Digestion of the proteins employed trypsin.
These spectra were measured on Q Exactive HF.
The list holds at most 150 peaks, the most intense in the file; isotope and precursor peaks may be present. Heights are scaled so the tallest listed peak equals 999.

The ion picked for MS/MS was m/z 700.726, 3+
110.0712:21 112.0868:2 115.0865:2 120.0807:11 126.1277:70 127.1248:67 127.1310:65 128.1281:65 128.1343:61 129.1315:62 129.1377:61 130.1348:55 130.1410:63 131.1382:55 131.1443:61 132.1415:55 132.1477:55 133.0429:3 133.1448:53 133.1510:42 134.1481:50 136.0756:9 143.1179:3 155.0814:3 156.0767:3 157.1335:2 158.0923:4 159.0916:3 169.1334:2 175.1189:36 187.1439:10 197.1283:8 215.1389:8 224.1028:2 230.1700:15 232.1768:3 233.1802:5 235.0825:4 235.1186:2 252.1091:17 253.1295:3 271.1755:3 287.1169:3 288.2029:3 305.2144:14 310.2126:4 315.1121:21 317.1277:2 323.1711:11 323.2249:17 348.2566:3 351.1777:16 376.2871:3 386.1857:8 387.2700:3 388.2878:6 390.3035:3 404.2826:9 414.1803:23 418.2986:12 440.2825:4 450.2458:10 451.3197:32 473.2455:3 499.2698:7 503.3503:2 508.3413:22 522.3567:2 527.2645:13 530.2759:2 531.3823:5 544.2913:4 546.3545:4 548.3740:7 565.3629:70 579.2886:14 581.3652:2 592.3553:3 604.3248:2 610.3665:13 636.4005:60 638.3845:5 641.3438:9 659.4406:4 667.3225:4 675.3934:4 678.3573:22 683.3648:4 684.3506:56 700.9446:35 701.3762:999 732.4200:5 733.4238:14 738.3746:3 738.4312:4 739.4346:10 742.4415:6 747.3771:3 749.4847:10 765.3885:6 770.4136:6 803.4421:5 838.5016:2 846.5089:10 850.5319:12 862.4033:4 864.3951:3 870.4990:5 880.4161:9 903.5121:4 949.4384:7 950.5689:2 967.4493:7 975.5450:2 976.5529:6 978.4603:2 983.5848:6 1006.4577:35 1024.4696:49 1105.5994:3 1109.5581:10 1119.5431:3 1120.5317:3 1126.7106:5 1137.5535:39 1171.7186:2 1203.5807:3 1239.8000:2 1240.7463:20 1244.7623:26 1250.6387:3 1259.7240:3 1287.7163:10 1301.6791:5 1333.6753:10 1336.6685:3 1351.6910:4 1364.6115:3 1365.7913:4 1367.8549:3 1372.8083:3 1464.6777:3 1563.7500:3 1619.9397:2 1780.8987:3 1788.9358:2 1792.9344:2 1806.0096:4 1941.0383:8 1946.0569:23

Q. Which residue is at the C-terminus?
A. Lysine, i.e. K.

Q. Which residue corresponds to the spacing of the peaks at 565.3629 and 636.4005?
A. The residue matching the gap of 71.0376 is alanine (A), residue mass 71.0371.

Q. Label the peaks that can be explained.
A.
451.3197  y1+ +K[+304.2071]
508.3413  y2+ +G
565.3629  y3+ +G
636.4005  y4+ +A
749.4847  y5+ +I
850.5319  y6+ +T
252.1091  b2+ +NH
351.1777  b3+ +V
450.2458  b4+ +V
579.2886  b5+ +E
678.3573  b6+ +V
765.3885  b7+ +S
880.4161  b8+ +D
967.4493  b9+ +S
1024.4696  b10+ +G
1137.5535  b11+ +L
1250.6387  b12+ +I
1351.6910  b13+ +T
235.0825  b2-NH3+
747.3771  b7-H2O+
862.4033  b8-H2O+
949.4384  b9-H2O+
1006.4577  b10-H2O+
1119.5431  b11-H2O+
1120.5317  b11-NH3+
1333.6753  b13-H2O+
1109.5581  a11+
187.1439  int(IT-CO)
197.1283  int(IT-H2O)
215.1389  int(IT)
110.0712  imm(H)
305.2144  whole tag
126.1277  reporter
127.1248  reporter
127.1310  reporter
128.1281  reporter
128.1343  reporter
129.1315  reporter
129.1377  reporter
130.1348  reporter
130.1410  reporter
131.1382  reporter
131.1443  reporter
132.1415  reporter
132.1477  reporter
133.1448  reporter
133.1510  reporter
134.1481  reporter

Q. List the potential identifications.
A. NHVVEVSDSGLITIAGGK[+304.2071] (99%)